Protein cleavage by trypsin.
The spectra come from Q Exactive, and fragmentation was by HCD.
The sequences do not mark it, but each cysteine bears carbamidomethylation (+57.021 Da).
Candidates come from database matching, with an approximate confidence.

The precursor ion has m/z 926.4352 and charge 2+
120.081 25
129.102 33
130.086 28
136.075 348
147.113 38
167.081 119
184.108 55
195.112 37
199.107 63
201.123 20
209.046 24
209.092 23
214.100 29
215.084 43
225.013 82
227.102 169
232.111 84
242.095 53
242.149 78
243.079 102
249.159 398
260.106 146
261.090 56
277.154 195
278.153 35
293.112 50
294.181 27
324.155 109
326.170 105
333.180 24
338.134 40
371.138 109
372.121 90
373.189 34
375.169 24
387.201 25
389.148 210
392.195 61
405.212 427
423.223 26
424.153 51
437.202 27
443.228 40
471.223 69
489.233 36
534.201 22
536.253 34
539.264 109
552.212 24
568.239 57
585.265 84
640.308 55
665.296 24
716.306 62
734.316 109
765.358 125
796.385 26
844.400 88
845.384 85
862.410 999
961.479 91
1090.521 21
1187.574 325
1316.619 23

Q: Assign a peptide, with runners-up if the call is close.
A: YIQMEPEVPPEFNMK
Confidence in the match: near certain, 99%

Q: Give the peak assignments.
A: 862.410 (y7), 405.212 (b3), 249.159 (a2), 136.075 (imm Y), 1187.574 (y10), 389.148 (int QME), 277.154 (b2), 227.102 (int EP), 260.106 (int QM), 765.358 (y6), 324.155 (int PPE), 539.264 (y4), 371.138 (int QME-18), 326.170 (int PEV), 243.079 (int ME-18), 961.479 (y8), 844.400 (y7-18), 845.384 (y7-17), 232.111 (int QM-28), 585.265 (int PPEFN), 242.149 (int IQ), 471.223 (int PPEF), 199.107 (int EP-28), 716.306 (int PPEFNM), 392.195 (y3), 261.090 (int ME), 147.113 (y1), 195.112 (int PP), 278.153 (y2), 373.189 (int IQM), 536.253 (b4), 129.102 (y1-18), 130.086 (y1-17), 294.181 (int VPP), 423.223 (int PEVP), 120.081 (imm F), 387.201 (b3-18), 665.296 (b5), 375.169 (y3-17), 1316.619 (y11), 209.092 (int EP-18), 1090.521 (y9)

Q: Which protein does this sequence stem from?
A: Strongly similar to cd1 nitrite reductase NirS (nirS, Q1Q4F5, Kuenenia stuttgartiensis), residues 191 to 205.

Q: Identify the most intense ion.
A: m/z 862.410 is assigned as y7, that is, the last 7 residues (PPEFNMK), charge 1+.

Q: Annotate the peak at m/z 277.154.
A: The identity of the m/z 277.154 peak is b2: the first 2 residues (YI), charge 1+.

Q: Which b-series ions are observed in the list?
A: b2, b3, b4 and b5.